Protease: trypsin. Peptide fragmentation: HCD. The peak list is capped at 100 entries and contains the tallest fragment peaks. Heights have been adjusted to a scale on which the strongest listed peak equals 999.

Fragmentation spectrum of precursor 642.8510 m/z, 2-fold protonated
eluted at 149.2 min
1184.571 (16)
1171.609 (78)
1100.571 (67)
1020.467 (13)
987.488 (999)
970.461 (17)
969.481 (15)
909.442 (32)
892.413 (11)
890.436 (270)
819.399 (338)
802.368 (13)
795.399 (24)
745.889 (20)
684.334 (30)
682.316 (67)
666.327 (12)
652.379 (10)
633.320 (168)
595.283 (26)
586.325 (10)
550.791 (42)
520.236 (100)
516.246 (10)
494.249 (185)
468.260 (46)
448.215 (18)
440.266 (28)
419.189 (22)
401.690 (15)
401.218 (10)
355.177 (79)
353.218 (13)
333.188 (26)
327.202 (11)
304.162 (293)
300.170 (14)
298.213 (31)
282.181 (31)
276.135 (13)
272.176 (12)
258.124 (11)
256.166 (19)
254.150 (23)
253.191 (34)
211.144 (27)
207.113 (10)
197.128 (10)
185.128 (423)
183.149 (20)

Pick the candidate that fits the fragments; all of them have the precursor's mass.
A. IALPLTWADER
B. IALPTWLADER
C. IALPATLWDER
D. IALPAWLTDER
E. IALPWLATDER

Selected: D, IALPAWLTDER. How many b and y ions match? 10 for A, 10 for B, 11 for C, 14 for D and 11 for E.

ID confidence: confident, 99%
Interpreted peaks: 304.162 = y2 | 419.189 = y3 | 520.236 = y4 | 633.320 = y5 | 819.399 = y6 | 890.436 = y7 | 987.488 = y8 | 494.249 = y8 2+ | 1100.571 = y9 | 550.791 = y9 2+ | 1171.609 = y10 | 185.128 = b2 | 298.213 = b3 | 652.379 = b6 | 802.368 = y6-NH3 | 401.690 = y6-NH3 2+ | 969.481 = y8-H2O | 970.461 = y8-NH3 | 183.149 = internal-LP-CO | 211.144 = internal-LP | 258.124 = internal-AW | 272.176 = internal-WL-CO | 282.181 = internal-ALP | 300.170 = internal-WL | 353.218 = internal-ALPA | 355.177 = internal-PAW | 401.218 = internal-WLT | 468.260 = internal-LPAW | 516.246 = internal-WLTD | 684.334 = internal-PAWLTD